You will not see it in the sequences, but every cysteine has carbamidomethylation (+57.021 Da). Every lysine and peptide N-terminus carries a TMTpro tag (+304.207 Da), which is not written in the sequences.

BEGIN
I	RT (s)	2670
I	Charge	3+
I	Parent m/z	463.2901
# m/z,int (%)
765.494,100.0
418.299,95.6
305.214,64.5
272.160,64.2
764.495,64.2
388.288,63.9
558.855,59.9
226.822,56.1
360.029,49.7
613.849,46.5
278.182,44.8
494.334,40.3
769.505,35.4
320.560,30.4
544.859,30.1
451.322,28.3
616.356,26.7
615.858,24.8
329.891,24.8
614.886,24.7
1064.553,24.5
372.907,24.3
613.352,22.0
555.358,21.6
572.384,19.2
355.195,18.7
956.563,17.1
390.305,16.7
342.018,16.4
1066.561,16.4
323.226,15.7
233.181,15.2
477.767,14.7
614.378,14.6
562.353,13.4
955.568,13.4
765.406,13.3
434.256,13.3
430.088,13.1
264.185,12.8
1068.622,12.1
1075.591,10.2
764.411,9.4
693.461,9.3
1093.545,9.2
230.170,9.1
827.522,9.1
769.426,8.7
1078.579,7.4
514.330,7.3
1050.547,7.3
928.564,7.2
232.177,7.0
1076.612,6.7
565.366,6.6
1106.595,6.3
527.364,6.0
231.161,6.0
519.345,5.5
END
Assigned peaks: b1 (418.299), tag ion (305.214), y3 (272.160), b4²⁺ (558.855), b2²⁺ (278.182), b3²⁺ (494.334), b2 (555.358), a1 (390.305), a2 (527.364)
Top candidate: LHKEPGV [0.75] or another sequence or form [0.25]
Precursor neutral mass: 1386.848 Da

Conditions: Protein digestion was performed with trypsin. Instrument used: Orbitrap Fusion Lumos.